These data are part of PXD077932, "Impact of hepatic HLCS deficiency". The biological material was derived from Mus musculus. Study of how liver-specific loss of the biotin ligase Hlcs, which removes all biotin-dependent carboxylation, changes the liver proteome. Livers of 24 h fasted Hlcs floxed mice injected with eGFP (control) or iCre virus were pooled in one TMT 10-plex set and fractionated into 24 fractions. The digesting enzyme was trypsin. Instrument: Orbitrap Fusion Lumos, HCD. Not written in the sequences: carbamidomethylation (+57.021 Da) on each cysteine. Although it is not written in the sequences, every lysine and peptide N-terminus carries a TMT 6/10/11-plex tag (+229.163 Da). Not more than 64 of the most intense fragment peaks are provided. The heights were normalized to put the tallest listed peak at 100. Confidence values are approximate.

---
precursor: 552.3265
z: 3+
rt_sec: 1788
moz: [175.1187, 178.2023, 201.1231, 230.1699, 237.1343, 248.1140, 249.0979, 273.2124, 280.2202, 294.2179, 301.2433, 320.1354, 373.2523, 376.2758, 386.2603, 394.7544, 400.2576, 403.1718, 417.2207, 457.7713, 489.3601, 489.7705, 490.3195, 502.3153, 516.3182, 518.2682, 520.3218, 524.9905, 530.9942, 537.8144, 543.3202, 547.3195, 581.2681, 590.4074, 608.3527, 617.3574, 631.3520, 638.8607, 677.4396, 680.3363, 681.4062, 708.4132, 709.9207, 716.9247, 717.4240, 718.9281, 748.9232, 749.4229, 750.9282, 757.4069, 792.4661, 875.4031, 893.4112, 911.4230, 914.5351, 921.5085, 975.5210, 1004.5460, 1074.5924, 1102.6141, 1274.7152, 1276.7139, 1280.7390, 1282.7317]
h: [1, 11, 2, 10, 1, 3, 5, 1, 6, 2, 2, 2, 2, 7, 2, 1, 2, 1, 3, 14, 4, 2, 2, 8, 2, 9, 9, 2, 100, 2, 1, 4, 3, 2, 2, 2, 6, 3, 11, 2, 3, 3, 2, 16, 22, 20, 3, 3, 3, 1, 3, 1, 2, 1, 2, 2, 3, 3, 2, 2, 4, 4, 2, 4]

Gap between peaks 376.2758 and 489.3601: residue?
The gap amounts to 113.0843; the matching residue is leucine or isoleucine (L/I) at residue mass 113.0841.

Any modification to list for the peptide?
Yes, oxidation on M2.

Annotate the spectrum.
y1 +K 376.2758
y2 +L 489.3601
y3 +T 590.4074
y4 +S 677.4396
y5 +D 792.4661
y6 +E 921.5085
b1(2+) +K 294.2179
b4(2+) +M(ox)ED 489.7705
y7-CH4SO 1004.5460
b4-CH4SO 914.5351
b6-CH4SO 1102.6141
b7-H2O(2+) 631.3520
prec-CH4SO(3+) 530.9942
whole tag 230.1699

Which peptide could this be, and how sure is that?
KM(ox)EDSTLK
Chance of being right: 99%

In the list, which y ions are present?
y1, y2, y3, y4, y5 and y6.

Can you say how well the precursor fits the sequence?
The expected m/z is 552.3266, making the error -0.2 ppm.

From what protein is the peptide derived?
Sulfotransferase 1 family member D1 (Sult1d1, Q3UZZ6), residues 283 to 290.

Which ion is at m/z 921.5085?
m/z 921.5085 corresponds to y6, i.e. the last 6 residues (EDSTLK), charge 1+.